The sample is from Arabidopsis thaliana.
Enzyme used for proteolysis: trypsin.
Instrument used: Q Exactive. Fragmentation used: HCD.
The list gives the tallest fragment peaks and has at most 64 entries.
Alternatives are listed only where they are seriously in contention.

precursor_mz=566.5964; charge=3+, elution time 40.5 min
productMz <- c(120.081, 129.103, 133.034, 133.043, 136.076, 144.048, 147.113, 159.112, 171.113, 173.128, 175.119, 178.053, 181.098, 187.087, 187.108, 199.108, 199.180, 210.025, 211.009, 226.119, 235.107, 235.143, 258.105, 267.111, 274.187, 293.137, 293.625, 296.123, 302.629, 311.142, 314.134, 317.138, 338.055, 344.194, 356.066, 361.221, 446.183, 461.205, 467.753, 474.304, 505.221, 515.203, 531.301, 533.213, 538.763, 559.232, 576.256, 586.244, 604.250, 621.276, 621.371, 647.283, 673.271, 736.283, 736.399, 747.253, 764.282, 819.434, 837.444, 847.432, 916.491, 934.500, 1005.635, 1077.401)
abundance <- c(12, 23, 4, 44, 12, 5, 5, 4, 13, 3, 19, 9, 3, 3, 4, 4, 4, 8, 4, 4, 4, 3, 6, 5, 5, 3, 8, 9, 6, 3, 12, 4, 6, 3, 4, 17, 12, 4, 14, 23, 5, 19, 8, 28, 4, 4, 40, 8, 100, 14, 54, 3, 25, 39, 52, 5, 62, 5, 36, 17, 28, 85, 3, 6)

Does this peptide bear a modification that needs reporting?
Reportable modification: yes; carbamidomethylation on C2 and carbamidomethylation on C6.

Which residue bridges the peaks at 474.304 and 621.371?
Peak-to-peak difference 147.067; matches phenylalanine (F), residue mass 147.068.

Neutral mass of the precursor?
Neutral mass = 3 × (m/z − 1.00728) = 1696.767 Da.

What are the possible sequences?
RC[Carbamidomethyl]ESAC[Carbamidomethyl]PTDFLSVR - confident, 99%

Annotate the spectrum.
120.081 -> imm(F); 133.043 -> imm(C(cam)); 159.112 -> int(SV-CO); 171.113 -> int(PT-CO); 175.119 -> y1+; 181.098 -> int(PT-H2O); 187.108 -> int(SV); 199.108 -> int(PT); 258.105 -> b4-H2O++; 267.111 -> b4++; 274.187 -> y2+; 293.625 -> b5-H2O++; 296.123 -> int(PTD-H2O); 302.629 -> b5++; 314.134 -> int(PTD); 317.138 -> b2+; 344.194 -> y3-NH3+; 361.221 -> y3+; 446.183 -> b3+; 461.205 -> int(PTDF); 467.753 -> y8++; 474.304 -> y4+; 505.221 -> a4+; 515.203 -> b4-H2O+; 533.213 -> b4+; 538.763 -> y9-H2O++; 576.256 -> a5+; 586.244 -> b5-H2O+; 604.250 -> b5+; 621.371 -> y5+; 736.283 -> a6+; 736.399 -> y6+; 747.253 -> b6-NH3+; 764.282 -> b6+; 819.434 -> y7-H2O+; 837.444 -> y7+; 916.491 -> y8-H2O+; 934.500 -> y8+; 1077.401 -> b9+

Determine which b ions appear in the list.
b2, b3, b4, b5, b6 and b9.

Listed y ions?
y1, y2, y3, y4, y5, y6, y7 and y8.

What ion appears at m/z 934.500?
mz=934.500; ion=y8+; description=the last 8 residues (PTDFLSVR), charge 1+